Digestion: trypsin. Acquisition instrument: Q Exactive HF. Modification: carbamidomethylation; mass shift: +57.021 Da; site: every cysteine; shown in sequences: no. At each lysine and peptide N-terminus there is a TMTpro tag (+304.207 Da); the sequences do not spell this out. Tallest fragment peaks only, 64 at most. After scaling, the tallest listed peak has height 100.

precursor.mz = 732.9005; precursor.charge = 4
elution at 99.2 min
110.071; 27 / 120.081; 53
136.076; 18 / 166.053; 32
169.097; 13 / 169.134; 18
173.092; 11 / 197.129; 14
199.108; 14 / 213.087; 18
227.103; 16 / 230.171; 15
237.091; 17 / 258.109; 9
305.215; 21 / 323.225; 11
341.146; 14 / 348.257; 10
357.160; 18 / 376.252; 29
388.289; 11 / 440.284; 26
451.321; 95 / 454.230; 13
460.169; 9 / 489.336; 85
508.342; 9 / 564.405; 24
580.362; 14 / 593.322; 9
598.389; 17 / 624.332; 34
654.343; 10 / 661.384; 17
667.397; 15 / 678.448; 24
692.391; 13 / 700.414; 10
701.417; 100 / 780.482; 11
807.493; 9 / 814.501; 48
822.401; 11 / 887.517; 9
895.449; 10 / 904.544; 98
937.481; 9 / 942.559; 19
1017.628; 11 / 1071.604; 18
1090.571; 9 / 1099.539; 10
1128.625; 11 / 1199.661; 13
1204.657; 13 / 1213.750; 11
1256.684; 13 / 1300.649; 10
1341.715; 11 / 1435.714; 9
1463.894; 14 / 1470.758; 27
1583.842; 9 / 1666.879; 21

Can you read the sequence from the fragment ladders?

The precursor m/z of 732.9005 at charge 4+ translates to a neutral mass of 2927.573 Da.

y fragments, read from the C-terminus, starting with one water and one proton (19.018):
y1 451.321: +432.303 = K(+304.21)
y2 564.405: +113.084 = L/I
y3 678.448: +114.043 = N
y4 807.493: +129.045 = E
y5 904.544: +97.051 = P
y6 1017.628: +113.084 = L/I
y8 1213.750: +196.122 = possibly P + V
Whole peptide (MH+) minus the last y ion: 1714.83 = a gap of unknown composition

b series, read from the N-terminus, starting from a proton (1.007):
b1 376.252: +375.245 = A with the terminal +304.21
b2 489.336: +113.084 = L/I
b4 701.417: +212.081 = possibly D + P
b5 814.501: +113.084 = L/I
b6 942.559: +128.058 = Q
b7 1071.604: +129.045 = E
b8 1128.625: +57.021 = G
b9 1199.661: +71.036 = A
b10 1256.684: +57.023 = G

Across the two ladders, b 1256.684 to the complement of y 1213.750: 459.15 = a gap of unknown composition

These singly charged ions give only part of the sequence: AL<gap 212.081>LQEGAG<gap 459.15><gap 196.122>LPENLK. Mass does not tell L from I, so L stands for either.

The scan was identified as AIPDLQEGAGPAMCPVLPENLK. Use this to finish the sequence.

212.081: PD, 212.080 by calculation
459.15: PAMC(+57.02), 459.161 by calculation
196.122: PV, 196.121 by calculation
Total: 2927.575 Da calculated, 2927.573 Da from the precursor.

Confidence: very high
Fragment annotation: PA internal at 169.097, PV-28 internal at 169.134, PV internal at 197.129, PE-28 internal at 199.108, PD internal at 213.087, PE internal at 227.103, QE internal at 258.109, cleaved tag at 305.215, PEN internal at 341.146, a1 at 348.257, CPV internal at 357.160, b1 at 376.252, y1 at 451.321, PDLQ internal at 454.230, PAMC internal at 460.169, b2 at 489.336, y2 at 564.405, y3 at 678.448, b4 at 701.417, y4 at 807.493, b5 at 814.501, y5-17 at 887.517, y5 at 904.544, b6 at 942.559, y6 at 1017.628, b7 at 1071.604, b8 at 1128.625, b9 at 1199.661, y8 at 1213.750, b10 at 1256.684